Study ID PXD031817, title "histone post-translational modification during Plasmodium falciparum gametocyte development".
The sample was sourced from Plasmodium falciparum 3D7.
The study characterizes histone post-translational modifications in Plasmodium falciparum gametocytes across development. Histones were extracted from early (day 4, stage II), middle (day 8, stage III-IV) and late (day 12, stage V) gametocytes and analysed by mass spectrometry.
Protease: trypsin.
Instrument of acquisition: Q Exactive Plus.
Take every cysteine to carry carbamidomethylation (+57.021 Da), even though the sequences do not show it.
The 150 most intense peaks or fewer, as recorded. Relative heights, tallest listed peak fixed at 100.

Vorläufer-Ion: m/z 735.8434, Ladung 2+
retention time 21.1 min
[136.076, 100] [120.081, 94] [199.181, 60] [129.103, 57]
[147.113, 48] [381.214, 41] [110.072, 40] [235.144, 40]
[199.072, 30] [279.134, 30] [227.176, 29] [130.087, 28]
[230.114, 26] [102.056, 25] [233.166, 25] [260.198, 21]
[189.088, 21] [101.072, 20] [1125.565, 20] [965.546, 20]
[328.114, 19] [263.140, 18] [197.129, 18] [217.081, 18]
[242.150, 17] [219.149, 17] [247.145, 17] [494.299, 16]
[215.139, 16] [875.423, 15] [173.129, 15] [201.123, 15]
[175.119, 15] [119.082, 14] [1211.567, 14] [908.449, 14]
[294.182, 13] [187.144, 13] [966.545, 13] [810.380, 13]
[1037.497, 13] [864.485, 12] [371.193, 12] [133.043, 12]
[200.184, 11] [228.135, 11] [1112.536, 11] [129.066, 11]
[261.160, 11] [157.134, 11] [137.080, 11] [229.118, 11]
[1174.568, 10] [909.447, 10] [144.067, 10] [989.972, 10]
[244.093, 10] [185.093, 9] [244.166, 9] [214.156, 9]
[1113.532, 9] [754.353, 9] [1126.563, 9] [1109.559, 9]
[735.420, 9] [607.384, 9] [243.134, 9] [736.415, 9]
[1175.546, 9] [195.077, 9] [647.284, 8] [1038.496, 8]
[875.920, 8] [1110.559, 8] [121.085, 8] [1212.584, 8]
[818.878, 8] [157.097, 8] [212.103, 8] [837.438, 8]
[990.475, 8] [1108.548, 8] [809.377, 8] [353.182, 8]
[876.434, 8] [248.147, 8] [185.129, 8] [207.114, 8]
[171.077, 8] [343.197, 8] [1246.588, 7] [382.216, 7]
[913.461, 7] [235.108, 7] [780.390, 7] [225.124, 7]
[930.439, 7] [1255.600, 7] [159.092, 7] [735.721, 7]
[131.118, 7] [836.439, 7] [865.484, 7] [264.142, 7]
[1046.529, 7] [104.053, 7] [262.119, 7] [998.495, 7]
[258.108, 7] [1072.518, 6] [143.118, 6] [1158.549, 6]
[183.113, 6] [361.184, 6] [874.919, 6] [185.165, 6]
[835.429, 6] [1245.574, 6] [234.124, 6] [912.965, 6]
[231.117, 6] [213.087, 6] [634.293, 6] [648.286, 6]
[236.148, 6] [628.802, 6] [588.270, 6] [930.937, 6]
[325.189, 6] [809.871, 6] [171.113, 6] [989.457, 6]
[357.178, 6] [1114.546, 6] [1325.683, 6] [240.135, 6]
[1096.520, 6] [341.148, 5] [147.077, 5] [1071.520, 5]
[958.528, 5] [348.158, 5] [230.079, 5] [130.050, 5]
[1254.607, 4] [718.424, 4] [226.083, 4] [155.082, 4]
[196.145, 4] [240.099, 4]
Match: DTECTEQLISFK, 99%
Modifications: only the fixed ones
Molecular formula: C62H99N15O24S
Calculated monoisotopic mass: 1469.6708 Da
Matched intensity: 29%
Bond coverage: 8 of 11
Protein's organism: Plasmodium falciparum
Explained peaks: 120.081 immonium F; 129.103 y1-H2O; 147.113 y1; 381.214 y3; 199.072 b2-H2O; 130.087 y1-NH3; 102.056 immonium E; 189.088 a2; 101.072 immonium Q; 1125.565 y9; 328.114 b3-H2O; 217.081 b2; 494.299 y4; 294.182 y2; 864.485 y7; 371.193 internal EQL; 133.043 immonium C(cam); 1126.563 y9 13C; 607.384 y5; 121.085 immonium F 13C; 1108.548 y9-NH3; 353.182 internal EQL-H2O; 382.216 y3 13C; 865.484 y7 13C; 1254.607 y10
Likely interfering peptide: ITPSYVSFVDGER/2 at m/z 735.37, with 175.119 y1; 215.139 b2; 361.184 y3; 809.377 y7; 908.449 y8; 1071.520 y9; 1109.559 b10; 1158.549 y10; 1255.600 y11